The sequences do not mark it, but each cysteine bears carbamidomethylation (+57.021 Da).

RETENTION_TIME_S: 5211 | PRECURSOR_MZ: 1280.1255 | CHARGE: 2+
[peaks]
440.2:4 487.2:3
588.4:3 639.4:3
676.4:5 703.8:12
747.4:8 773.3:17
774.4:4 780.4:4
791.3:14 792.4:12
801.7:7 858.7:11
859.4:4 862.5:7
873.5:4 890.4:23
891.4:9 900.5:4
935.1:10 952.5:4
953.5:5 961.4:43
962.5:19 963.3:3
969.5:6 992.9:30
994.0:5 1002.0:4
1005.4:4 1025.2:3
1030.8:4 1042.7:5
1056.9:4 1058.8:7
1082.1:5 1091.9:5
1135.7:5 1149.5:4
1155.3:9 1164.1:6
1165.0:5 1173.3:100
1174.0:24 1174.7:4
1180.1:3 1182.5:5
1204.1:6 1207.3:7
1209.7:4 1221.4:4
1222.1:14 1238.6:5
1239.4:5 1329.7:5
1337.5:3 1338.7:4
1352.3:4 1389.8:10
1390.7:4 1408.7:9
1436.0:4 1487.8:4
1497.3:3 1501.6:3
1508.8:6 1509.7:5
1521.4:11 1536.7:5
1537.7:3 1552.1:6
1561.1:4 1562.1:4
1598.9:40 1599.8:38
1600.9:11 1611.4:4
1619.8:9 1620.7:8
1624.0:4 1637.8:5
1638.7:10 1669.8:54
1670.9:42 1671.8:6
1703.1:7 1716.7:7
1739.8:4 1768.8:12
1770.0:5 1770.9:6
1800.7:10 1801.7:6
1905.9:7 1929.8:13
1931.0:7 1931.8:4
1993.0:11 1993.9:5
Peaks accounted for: y12+ 1501.6 | y13+ 1598.9 | y14+ 1669.8 | y15+ 1768.8 | y16+ 1905.9 | y16++ 953.5 | y17+ 1993.0 | y21++ 1173.3 | b8+ 791.3 | b9+ 890.4 | b10+ 961.4 | b14+ 1389.8 | b15+ 1536.7 | b16+ 1637.8 | b17+ 1800.7 | b18+ 1929.8 | y8-H2O+ 1005.4 | b8-H2O+ 773.3 | b16-H2O+ 1619.8 | a9+ 862.5 | b8-H2O+ M+1 774.4 | b9+ M+1 891.4 | b10+ M+1 962.5 | b14+ M+1 1390.7 | b15+ M+1 1537.7 | y13+ M+1 1599.8 | b16-H2O+ M+1 1620.7 | y14+ M+1 1670.9 | y15+ M+1 1770.0 | b17+ M+1 1801.7 | b18+ M+1 1931.0 | y17+ M+1 1993.9
Putative peptide: [+27.9949]-SVPPSASHVAPTETFTYEWTVPK
Estimated confidence: 55%
Close rivals: S[+27.9949]VPPSASHVAPTETFTYEWTVPK, probability 30%; another sequence or form, probability 15%
The peaks do not settle the modification site.
From protein: Ceruloplasmin (CP, P00450); Species: Homo sapiens

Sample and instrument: The sample was obtained from Homo sapiens. Sample details: material: blood plasma, immunodepleted of 14 abundant proteins. The protein sample was treated with trypsin for digestion. Fragmentation: CID; instrument: LTQ Orbitrap Elite. MS2 resolution: low (0.5 m/z tolerance).